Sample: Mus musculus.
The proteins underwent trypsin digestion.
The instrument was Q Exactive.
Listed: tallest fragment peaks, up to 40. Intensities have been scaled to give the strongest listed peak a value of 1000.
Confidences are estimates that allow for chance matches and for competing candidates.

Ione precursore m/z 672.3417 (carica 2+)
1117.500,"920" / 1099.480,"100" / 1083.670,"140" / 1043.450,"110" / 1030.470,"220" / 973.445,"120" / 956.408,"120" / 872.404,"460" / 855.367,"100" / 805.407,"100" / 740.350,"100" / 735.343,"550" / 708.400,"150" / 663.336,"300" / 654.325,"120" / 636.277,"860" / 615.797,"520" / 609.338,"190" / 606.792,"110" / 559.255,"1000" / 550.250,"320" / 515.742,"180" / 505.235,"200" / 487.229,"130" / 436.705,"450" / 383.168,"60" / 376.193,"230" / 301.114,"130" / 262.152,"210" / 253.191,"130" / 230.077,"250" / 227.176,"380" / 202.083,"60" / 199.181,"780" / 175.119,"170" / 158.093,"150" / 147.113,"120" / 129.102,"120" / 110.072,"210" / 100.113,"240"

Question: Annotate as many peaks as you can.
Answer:
y1	175.119
y4	376.193
y5	505.235
y6	636.277
y7	735.343
y8	872.404
y8^2	436.705
y9	973.445
y9^2	487.229
y10	1030.470
y10^2	515.742
y11	1117.500
y11^2	559.255
y12^2	615.797
b2	227.176
b6	609.338
b7	708.400
y1-17	158.093
y8-17	855.367
y11-18	1099.480
y11-18^2	550.250
y12-18^2	606.792
a2	199.181
parent-18^2	663.336
internal GSG	202.083
internal SGTH	383.168
immonium H	110.072

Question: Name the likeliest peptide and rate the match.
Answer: LLSGTHVMEGSGR
Confidence: very high, 99%
Competing matches: none